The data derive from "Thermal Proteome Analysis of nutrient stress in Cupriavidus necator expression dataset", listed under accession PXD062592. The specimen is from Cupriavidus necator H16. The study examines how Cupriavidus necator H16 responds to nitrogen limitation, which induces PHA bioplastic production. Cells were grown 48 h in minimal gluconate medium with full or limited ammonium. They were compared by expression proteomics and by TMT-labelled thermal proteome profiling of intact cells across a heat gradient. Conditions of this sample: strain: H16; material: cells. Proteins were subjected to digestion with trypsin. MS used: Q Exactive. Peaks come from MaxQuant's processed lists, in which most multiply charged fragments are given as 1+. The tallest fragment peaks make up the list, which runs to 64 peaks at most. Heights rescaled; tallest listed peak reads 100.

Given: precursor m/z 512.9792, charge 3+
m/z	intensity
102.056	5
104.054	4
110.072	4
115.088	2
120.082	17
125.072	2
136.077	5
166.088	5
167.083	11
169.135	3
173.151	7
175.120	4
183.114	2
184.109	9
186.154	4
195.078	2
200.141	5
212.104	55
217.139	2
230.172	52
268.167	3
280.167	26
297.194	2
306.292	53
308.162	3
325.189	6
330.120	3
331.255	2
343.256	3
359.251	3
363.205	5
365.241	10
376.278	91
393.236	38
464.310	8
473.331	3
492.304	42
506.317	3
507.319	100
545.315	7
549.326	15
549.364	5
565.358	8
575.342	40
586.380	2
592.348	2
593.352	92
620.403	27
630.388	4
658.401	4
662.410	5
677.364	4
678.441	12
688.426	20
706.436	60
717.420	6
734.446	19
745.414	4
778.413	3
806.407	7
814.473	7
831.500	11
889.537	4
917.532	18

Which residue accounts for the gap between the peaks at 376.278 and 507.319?
The spacing comes out at 131.041. That corresponds to methionine (M), residue mass 131.040.

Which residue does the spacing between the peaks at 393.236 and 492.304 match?
Spacing 99.068 -> valine (V), residue mass 99.068.

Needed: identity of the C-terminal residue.
K, lysine.

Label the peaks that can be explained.
507.319: y2
593.352: b3
376.278: y1
706.436: b4
212.104: internal PN
230.172: intact tag
492.304: b2
575.342: b3-H2O
393.236: b1
620.403: y3
688.426: b4-H2O
734.446: y4
917.532: b6
678.441: a4
831.500: y5
365.241: a1
184.109: internal PN-CO
464.310: a2
565.358: a3
814.473: y5-NH3
325.189: internal LPN
717.420: y4-NH3
136.077: immonium Y
889.537: a6
104.054: immonium M
359.251: y1-NH3

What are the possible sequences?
{"[+229.1629]-YVTLPNIMK[+229.1629]": 0.99}

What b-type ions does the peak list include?
b1, b2, b3, b4 and b6.

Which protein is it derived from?
Electron transfer flavoprotein subunit beta (fixA, Q0KDG0), residues 185 to 193.

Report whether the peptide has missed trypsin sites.
No site was missed.